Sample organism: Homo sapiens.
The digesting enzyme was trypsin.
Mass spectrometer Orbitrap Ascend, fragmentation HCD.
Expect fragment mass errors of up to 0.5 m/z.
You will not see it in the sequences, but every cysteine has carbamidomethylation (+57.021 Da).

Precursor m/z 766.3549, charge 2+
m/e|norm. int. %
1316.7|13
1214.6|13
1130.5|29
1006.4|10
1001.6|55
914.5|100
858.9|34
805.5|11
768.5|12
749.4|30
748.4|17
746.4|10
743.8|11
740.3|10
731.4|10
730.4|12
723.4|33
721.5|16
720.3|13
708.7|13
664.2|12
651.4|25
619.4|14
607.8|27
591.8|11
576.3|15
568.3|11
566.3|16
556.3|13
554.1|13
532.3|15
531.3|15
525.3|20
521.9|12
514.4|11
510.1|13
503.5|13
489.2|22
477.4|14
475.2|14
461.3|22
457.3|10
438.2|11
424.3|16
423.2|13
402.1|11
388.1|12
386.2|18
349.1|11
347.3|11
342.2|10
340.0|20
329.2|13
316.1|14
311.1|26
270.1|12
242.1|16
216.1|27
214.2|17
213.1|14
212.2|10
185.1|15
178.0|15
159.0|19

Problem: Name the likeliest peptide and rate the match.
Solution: SQWESPSPTPSYR(+10), almost certain, 99%

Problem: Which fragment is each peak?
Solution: [(159.0, "imm W"), (185.1, "y1"), (216.1, "b2"), (402.1, "b3"), (531.3, "b4"), (532.3, "y4"), (730.4, "y6"), (914.5, "y8"), (1001.6, "y9"), (1130.5, "y10"), (1316.7, "y11")]